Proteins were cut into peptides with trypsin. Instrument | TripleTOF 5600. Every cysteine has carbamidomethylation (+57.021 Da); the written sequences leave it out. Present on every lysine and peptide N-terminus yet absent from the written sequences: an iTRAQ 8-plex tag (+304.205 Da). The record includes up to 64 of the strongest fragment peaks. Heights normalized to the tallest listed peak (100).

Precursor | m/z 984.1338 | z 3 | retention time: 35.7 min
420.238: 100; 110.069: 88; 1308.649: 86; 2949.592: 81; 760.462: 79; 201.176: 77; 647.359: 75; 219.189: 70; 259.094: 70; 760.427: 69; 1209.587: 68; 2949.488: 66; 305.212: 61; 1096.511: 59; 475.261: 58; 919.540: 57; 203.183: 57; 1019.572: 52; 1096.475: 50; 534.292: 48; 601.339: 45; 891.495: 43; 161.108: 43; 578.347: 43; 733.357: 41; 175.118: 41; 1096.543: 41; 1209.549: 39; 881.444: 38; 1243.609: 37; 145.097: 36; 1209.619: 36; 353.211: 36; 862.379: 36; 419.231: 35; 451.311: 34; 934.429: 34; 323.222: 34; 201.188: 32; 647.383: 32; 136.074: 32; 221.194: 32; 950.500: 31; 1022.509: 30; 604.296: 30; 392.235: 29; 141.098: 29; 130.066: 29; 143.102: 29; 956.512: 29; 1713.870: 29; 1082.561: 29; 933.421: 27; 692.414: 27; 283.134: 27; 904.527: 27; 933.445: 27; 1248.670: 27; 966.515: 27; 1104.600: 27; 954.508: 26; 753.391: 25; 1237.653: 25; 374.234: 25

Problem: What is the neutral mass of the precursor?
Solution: 2949.380 Da, i.e. (m/z − 1.00728) × 3.

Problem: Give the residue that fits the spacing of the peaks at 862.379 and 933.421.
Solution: Difference 71.042, in line with alanine (A) (residue mass 71.037).

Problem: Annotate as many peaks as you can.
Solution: imm. H = 110.069 | imm. Y = 136.074 | y1 = 175.118 | whole tag = 305.212 | b1 = 420.238 | y5 = 475.261 | b3 = 534.292 | y6 = 604.296 | b4 = 647.359 | y7 = 733.357 | b5 = 760.462 | y8 = 862.379 | b6 = 891.495 | y9 = 933.421 | y10 = 1096.475 | y11 = 1209.587 | y12 = 1308.649

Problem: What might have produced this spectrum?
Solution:
- DGGLLMQLDGNSHVIYAEEEAAGTR	99%

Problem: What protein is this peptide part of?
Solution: Acetyl-CoA carboxylase 4 (ACCase4, E6Y6S5), residues 638 to 662; it is shared, with other genes numbering 3.

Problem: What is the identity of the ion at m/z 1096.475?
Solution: m/z 1096.475 represents y10, namely the last 10 residues (YAEEEAAGTR), charge 1+.

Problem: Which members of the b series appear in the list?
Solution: b1, b3, b4, b5 and b6.